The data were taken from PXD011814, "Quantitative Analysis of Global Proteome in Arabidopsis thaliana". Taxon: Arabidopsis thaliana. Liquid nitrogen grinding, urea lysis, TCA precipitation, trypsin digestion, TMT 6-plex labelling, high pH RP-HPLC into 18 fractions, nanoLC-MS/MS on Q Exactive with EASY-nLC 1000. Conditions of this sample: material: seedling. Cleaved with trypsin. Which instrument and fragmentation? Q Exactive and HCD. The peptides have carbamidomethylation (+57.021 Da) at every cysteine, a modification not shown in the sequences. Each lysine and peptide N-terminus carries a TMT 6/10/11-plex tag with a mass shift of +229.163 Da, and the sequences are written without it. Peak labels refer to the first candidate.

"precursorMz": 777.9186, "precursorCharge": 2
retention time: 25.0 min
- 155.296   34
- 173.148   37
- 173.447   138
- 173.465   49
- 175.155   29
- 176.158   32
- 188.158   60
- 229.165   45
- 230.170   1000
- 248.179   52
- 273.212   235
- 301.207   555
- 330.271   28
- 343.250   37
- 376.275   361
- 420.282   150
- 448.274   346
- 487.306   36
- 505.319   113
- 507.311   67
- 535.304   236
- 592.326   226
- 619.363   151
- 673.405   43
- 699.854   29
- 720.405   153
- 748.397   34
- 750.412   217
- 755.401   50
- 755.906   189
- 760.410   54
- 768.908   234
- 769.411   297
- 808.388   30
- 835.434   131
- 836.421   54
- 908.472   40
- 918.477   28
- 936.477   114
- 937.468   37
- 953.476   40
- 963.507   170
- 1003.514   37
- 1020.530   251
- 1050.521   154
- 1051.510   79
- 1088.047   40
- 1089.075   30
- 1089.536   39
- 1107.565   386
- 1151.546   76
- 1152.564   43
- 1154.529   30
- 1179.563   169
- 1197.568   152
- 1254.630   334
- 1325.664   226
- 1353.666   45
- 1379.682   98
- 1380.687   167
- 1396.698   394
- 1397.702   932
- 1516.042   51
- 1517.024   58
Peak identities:
| m/z | ion |
|---|---|
| 376.275 | y_1 +K |
| 505.319 | y_2 +E |
| 619.363 | y_3 +N |
| 720.405 | y_4 +T |
| 963.507 | y_6 +WG |
| 1020.530 | y_7 +G |
| 1107.565 | y_8 +S |
| 1254.630 | y_9 +F |
| 301.207 | b_1 +A |
| 448.274 | b_2 +F |
| 535.304 | b_3 +S |
| 592.326 | b_4 +G |
| 835.434 | b_6 +WG |
| 936.477 | b_7 +T |
| 1050.521 | b_8 +N |
| 1179.563 | b_9 +E |
| 487.306 | y_2-H2O |
| 1003.514 | y_7-NH3 |
| 918.477 | b_7-H2O |
| 273.212 | a_1 |
| 420.282 | a_2 |
| 507.311 | a_3 |
| 768.908 | parent-H2O 2+ |
| 769.411 | parent-NH3 2+ |
| 230.170 | intact tag |
Suggested sequence: AFSGWGTNEK
ID confidence: 99%
Modified residues: only the fixed ones
Calculated mass: 1553.8244 Da
Mass error: -1.1 ppm
Bonds covered: 8 of 9
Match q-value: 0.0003
Order taken from the database: W5-G6